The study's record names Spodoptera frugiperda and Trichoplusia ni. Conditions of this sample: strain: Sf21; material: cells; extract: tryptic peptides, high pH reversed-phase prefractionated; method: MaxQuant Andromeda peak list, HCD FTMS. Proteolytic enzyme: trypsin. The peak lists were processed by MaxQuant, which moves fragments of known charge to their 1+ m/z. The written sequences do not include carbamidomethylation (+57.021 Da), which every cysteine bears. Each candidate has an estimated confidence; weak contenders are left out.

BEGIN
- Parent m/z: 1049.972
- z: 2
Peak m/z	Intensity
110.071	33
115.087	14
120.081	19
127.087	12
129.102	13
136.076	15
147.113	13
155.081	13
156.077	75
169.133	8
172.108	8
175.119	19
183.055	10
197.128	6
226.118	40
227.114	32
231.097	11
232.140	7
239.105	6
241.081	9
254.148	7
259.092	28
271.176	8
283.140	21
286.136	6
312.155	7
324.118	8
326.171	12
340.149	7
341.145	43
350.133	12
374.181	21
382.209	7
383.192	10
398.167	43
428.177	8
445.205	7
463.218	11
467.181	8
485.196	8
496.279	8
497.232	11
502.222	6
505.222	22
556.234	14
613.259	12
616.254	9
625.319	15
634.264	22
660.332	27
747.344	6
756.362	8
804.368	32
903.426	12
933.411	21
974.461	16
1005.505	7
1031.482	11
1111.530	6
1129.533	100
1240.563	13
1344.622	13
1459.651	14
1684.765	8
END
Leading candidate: EEVGPQDSQPVEGIEMFAH
Confidence: confident, 99%
Alternative assignments: -
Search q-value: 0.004; Precursor neutral mass: 2097.929 Da
Identified fragments: imm H = 110.071, imm F = 120.081, int GP-CO = 127.087, int GP = 155.081, y(1) = 156.077, int PV-CO = 169.133, int PV = 197.128, int PQ = 226.118, y(2) = 227.114, a(2) = 231.097, b(2)-H2O = 241.081, int VGP = 254.148, b(2) = 259.092, int GPQ = 283.140, int EVG = 286.136, int PVE = 326.171, b(3)-H2O = 340.149, int PQD = 341.145, y(3) = 374.181, int VGPQ = 382.209, int EVGP = 383.192, int GPQD = 398.167, int PQDS = 428.177, int PVEGI = 496.279, y(4) = 505.222, int PQDSQ = 556.234, y(5)-H2O = 616.254, int PVEGIE = 625.319, y(5) = 634.264, y(6) = 747.344, y(7) = 804.368, y(8) = 933.411, y(10)-H2O = 1111.530, y(10) = 1129.533, y(11)-NH3 = 1240.563, y(12) = 1344.622, y(13) = 1459.651, y(15) = 1684.765